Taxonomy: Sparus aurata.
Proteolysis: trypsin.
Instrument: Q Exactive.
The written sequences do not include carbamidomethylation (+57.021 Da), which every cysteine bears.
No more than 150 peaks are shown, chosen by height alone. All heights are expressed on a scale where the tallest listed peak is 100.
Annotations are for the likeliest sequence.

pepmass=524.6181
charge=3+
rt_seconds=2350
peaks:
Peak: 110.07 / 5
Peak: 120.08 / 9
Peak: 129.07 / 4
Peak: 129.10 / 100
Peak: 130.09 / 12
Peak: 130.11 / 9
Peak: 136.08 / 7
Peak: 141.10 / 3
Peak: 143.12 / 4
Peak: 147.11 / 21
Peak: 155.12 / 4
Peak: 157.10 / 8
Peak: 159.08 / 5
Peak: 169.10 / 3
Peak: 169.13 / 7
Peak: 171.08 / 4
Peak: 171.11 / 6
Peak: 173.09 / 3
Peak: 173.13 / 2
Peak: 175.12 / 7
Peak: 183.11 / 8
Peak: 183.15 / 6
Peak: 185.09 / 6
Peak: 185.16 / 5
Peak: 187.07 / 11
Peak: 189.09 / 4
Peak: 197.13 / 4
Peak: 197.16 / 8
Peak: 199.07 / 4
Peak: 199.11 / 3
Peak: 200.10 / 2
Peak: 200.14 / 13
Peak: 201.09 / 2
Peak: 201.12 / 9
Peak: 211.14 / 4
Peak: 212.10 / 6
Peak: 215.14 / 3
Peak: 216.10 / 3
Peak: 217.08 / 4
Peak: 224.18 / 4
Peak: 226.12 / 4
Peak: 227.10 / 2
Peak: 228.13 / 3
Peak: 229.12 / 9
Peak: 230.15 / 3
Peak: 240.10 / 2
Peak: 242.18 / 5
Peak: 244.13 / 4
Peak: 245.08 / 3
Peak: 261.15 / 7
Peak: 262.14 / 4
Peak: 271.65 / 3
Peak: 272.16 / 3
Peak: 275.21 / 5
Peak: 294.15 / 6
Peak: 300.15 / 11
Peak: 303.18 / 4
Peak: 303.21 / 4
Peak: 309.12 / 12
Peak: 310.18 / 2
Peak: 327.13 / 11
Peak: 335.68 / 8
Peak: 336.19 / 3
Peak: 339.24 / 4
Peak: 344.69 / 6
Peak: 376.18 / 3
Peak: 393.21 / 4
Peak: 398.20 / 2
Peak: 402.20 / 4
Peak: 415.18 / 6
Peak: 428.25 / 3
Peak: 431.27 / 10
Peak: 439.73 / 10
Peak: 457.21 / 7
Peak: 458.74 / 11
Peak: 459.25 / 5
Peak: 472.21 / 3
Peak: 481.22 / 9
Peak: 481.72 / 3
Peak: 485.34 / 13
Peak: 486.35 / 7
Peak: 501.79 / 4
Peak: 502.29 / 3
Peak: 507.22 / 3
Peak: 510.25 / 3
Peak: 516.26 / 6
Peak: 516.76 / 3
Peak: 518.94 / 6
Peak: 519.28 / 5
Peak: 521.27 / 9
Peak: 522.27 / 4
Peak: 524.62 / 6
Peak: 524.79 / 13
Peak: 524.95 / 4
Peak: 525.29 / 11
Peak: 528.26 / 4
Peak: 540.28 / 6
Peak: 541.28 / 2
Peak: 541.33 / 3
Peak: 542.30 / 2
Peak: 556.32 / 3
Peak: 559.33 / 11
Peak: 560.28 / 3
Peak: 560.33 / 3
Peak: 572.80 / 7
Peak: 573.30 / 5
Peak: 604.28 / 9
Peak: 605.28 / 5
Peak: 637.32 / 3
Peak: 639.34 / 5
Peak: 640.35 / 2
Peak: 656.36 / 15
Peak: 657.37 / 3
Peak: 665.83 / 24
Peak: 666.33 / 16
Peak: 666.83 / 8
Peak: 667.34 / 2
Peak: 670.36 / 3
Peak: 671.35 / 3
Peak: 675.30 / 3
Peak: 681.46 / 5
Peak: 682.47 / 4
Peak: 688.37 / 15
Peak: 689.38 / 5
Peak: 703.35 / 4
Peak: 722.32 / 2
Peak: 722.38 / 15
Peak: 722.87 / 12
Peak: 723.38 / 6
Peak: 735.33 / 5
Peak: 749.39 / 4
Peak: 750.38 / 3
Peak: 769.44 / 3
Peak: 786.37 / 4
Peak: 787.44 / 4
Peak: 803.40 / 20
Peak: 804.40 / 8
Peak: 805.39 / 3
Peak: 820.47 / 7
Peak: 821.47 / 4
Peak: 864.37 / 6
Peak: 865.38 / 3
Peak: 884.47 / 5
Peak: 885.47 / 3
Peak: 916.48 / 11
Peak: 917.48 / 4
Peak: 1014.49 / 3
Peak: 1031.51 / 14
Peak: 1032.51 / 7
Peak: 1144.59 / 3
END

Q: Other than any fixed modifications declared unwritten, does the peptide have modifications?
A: None.

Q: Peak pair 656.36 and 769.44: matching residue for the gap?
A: The gap amounts to 113.08; the matching residue is leucine or isoleucine (L/I) at residue mass 113.08.

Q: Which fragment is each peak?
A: y1-H2O+ 129.10, y11++ 665.83, y1+ 147.11, y6+ 803.40, y11++ M+1 666.33, b6+ 656.36, y12++ 722.38, y5+ 688.37, y8+ 1031.51, y1-NH3+ 130.09, y12++ M+1 722.87, LGE internal 300.15, y7++ 458.74, y4+ 559.33, y7+ 916.48, y3+ 431.27, y1-H2O+ M+1 130.11, y5-H2O++ 335.68, y6+ M+1 804.40, y11++ M+2 666.83, y9++ 572.80, y8+ M+1 1032.51, y5++ 344.69, precursor+++ 524.62, GELD internal 415.18, y12++ M+2 723.38, y8++ 516.26, precursor-NH3+++ 518.94, b6-NH3+ 639.34, precursor-NH3+++ M+1 519.28, y5+ M+1 689.38, b2+ 242.18, b8+ 884.47, y7++ M+1 459.25, y9++ M+1 573.30, precursor+++ M+1 524.95, y7+ M+1 917.48, y6++ 402.20, y2+ 303.21, y6-NH3+ 786.37, b2-H2O+ 224.18, y9+ 1144.59, y4+ M+1 560.33, y5-H2O+ 670.36, y10++ 637.32, b4+ 428.25, y5-NH3+ 671.35, y5-H2O++ M+1 336.19, y8++ M+1 516.76, b5+ 541.33, y6+ M+2 805.39, y4-NH3++ 271.65, b7+ 769.44, b8+ M+1 885.47, b3-H2O++ 141.10, y4-NH3+ 542.30, y11++ M+3 667.34

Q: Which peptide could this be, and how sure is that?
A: KLGELDLDEQQRK (0.99)

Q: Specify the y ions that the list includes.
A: y1, y2, y3, y4, y5, y6, y7, y8, y9, y10, y11 and y12.

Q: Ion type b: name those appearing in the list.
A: b2, b4, b5, b6, b7 and b8.

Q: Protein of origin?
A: Dual specificity mitogen-activated protein kinase kinase 2 (MAP2K2, A0A671WQD6), residues 39 to 51.

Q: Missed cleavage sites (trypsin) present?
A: Cleavage did not occur after K1 and R12; the total is 2.